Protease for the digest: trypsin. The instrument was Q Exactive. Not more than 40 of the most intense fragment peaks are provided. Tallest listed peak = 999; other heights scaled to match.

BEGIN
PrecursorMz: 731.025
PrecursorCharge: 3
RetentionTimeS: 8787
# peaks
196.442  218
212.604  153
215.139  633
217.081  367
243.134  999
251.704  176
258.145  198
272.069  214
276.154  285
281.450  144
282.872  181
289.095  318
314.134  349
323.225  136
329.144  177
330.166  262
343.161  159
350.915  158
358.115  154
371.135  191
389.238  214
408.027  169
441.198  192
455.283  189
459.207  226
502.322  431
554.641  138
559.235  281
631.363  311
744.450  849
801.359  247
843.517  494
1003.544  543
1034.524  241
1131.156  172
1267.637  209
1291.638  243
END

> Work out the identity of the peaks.
215.139 a2
217.081 int. ES
243.134 b2
258.145 y2-H2O
276.154 y2
289.095 int. C(cam)Q
329.144 int. NDV
330.166 b3
343.161 int. LND
389.238 y3
441.198 b4-H2O
455.283 int. VLEL
459.207 b4
502.322 y4
631.363 y5
744.450 y6
801.359 b7
843.517 y7
1003.544 y8
1291.638 y10

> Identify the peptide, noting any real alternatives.
IESELNDVC(cam)QC(cam)VLELLEK (99%)

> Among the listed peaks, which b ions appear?
b2, b3, b4 and b7.

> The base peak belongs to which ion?
Peak at m/z 243.134, assigned b2: the first 2 residues (IE), charge 1+.